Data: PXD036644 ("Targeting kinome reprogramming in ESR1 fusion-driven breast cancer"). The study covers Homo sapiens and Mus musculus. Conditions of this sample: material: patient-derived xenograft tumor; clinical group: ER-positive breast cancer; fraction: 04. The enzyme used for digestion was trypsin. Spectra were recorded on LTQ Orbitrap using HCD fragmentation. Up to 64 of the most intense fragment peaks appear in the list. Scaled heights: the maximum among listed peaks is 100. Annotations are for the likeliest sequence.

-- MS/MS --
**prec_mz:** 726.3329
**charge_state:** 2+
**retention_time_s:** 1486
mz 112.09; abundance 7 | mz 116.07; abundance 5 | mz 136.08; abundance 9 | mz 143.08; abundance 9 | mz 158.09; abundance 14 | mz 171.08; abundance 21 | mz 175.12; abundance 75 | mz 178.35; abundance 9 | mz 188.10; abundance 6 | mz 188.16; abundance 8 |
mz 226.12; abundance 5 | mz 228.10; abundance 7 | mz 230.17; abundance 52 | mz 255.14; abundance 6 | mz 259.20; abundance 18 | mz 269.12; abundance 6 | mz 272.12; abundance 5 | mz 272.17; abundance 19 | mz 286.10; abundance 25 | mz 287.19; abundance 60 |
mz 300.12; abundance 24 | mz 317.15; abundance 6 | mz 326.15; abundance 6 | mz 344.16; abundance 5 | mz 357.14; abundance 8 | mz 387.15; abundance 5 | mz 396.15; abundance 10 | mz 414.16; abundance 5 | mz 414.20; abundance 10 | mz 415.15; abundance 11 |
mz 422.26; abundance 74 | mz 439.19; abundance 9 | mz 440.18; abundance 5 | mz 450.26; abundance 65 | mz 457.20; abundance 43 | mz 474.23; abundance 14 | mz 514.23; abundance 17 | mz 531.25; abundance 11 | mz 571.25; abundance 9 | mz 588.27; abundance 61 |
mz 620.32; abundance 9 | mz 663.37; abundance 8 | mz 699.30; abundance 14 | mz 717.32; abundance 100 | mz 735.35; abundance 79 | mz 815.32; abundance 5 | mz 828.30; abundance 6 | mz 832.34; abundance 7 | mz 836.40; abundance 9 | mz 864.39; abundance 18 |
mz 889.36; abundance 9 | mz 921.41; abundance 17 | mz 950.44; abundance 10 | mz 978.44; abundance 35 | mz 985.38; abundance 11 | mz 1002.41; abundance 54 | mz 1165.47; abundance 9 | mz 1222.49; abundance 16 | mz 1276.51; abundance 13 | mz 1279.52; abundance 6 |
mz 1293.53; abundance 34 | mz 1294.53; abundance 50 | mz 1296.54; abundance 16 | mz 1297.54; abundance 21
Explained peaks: y1 +R at 175.12 | y4 +P(ox)GE at 474.23 | y5 +G at 531.25 | y6 +G at 588.27 | y7 +E at 717.32 | y8 +D at 832.34 | y9 +G at 889.36 | y10 +P(ox) at 1002.41 | y11 +Y at 1165.47 | b1 +(tmt)-G at 287.19 | b2 +Y at 450.26 | b4 +P(ox)G at 620.32 | b5 +D at 735.35 | b6 +E at 864.39 | b7 +G at 921.41 | b8 +G at 978.44 | y1-NH3 at 158.09 | y3-NH3 at 344.16 | y4-NH3 at 457.20 | y5-NH3 at 514.23 | y6-NH3 at 571.25 | y7-H2O at 699.30 | y8-NH3 at 815.32 | y10-NH3 at 985.38 | a1 at 259.20 | a2 at 422.26 | a6 at 836.40 | a8 at 950.44 | int. P(ox)G-CO at 143.08 | int. P(ox)G at 171.08 | int. GGP(ox) at 228.10 | int. P(ox)GD at 286.10 | int. P(ox)GE at 300.12 | int. EGGP(ox) at 357.14 | int. P(ox)GDE at 415.15 | imm. R-NH3 at 112.09 | imm. Y at 136.08 | whole tag at 230.17
Proposed sequence: (tmt)-GYP(ox)GDEGGP(ox)GER - fair
Observed mass: 1450.651 Da